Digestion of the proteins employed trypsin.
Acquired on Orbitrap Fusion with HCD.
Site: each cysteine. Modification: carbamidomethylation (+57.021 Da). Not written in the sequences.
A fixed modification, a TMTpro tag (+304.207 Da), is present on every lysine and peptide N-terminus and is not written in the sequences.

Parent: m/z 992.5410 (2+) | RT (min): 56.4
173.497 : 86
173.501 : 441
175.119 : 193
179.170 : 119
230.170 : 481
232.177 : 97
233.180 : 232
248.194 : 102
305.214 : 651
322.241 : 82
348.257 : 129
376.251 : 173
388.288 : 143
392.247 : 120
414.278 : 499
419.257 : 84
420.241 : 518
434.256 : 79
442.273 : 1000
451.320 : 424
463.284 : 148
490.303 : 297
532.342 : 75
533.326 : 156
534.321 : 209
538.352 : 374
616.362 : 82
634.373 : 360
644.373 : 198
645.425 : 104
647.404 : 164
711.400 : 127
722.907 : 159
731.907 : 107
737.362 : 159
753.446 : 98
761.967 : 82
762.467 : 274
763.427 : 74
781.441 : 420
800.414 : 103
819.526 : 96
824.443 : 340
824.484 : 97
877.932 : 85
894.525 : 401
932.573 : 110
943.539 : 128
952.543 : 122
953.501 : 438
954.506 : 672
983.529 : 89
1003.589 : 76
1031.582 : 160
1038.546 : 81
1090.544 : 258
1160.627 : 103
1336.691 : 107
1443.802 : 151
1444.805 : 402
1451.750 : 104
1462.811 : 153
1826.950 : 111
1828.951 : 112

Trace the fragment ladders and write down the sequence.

The precursor at m/z 992.5410, charge 2+, has a neutral mass of 1983.067 Da.

y ladder, starting at 19.018 for water plus a proton, read from the C-terminus:
y1 451.320: +432.302 = K(+304.21)
y2 538.352: +87.032 = S
y(n) 824.443: +286.091 = a stretch of undetermined residues
y(n) 1090.544: +266.101 = possibly E + H (order not shown)
y(n) 1451.750: +361.206 = a stretch of undetermined residues
From the last y ion to the intact peptide (MH+): 532.32 = possibly D + L/I, or E + V, after taking off the terminal +304.21 (order not shown)

The b series goes from the N-terminus, and its starting value is a proton (1.007):
b1 420.241: +419.234 = D with the terminal +304.21
b2 533.326: +113.085 = L/I
b3 634.373: +101.047 = T
b4 781.441: +147.068 = F
b5 894.525: +113.084 = L/I
b6 1031.582: +137.057 = H
b7 1160.627: +129.045 = E

So far the sequence reads DLTFLHE<gap 286.091>SK, with masses in place of the unread parts. Read L as L or I.

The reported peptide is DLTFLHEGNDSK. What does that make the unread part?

GND weighs 286.091, for the gap of 286.091.
Total: 1983.056 Da calculated, 1983.067 Da from the precursor.

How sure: 0.90
Identified fragments: 451.320 y_1, 538.352 y_2, 824.443 y_5, 1090.544 y_7, 1451.750 y_10, 420.241 b_1, 533.326 b_2, 634.373 b_3, 781.441 b_4, 894.525 b_5, 1031.582 b_6, 1160.627 b_7, 616.362 b_3-H2O, 763.427 b_4-H2O, 392.247 a_1, 753.446 a_4, 1003.589 a_6, 983.529 precursor-H2O²⁺, 305.214 intact tag